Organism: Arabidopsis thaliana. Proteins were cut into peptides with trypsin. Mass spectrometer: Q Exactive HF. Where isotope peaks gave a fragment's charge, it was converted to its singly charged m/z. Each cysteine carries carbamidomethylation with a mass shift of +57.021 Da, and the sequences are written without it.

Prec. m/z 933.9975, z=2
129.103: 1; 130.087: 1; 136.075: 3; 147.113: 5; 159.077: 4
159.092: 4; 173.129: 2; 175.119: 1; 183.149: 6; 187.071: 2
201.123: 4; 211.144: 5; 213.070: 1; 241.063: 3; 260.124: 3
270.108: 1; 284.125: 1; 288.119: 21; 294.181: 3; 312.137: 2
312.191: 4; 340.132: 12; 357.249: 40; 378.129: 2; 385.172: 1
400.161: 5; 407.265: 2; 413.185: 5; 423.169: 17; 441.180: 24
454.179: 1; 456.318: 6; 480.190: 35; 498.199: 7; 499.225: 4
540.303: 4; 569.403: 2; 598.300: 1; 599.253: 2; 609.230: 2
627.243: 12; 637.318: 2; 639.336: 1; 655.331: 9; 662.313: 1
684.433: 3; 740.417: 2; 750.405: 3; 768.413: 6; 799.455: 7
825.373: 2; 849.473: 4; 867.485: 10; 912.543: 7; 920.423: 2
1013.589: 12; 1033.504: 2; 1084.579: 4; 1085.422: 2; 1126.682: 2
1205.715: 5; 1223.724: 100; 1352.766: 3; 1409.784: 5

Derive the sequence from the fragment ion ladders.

With a charge of 2+, the precursor at m/z 933.9975 amounts to 1865.980 Da as a neutral molecule.

y series, read from the C-terminus, starting from water plus a proton (19.018):
y1 147.113: +128.095 = K
y3 357.249: +210.136 = a mass that would fit L/I + P
y4 456.318: +99.069 = V
y5 569.403: +113.085 = L/I
y6 684.433: +115.030 = D
y7 799.455: +115.022 = D
y8 912.543: +113.088 = L/I
y9 1013.589: +101.046 = T
y10 1126.682: +113.093 = L/I
y11 1223.724: +97.042 = P
y12 1352.766: +129.042 = E
y13 1409.784: +57.018 = G
MH+ - last y ion: 457.20 = an unassigned stretch

These steps get as far as [gap 457.20]GEPLTLDDLV[gap 210.136]K, leaving the gaps open. L = Leu or Ile.

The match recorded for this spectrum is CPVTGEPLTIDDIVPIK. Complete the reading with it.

C[Carbamidomethyl]PVT weighs 457.200, for the gap of 457.20.
PI weighs 210.137, for the gap of 210.136.
Whole peptide: calculated 1865.981 Da, measured 1865.980.

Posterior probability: 99%
Annotation: {"147.113": "y1", "357.249": "y3", "456.318": "y4", "569.403": "y5", "684.433": "y6", "799.455": "y7", "912.543": "y8", "1013.589": "y9", "1126.682": "y10", "1223.724": "y11", "1352.766": "y12", "1409.784": "y13", "129.103": "y1-H2O", "130.087": "y1-NH3", "1205.715": "y11-H2O", "159.077": "int TG", "173.129": "int VT-CO", "183.149": "int PL-CO", "187.071": "int GE", "201.123": "int VT", "211.144": "int PL", "270.108": "int TGE-H2O", "284.125": "int GEP", "288.119": "int TGE", "294.181": "int PLT-H2O", "312.191": "int PLT", "385.172": "int TGEP", "540.303": "int PLTID", "655.331": "int PLTIDD"}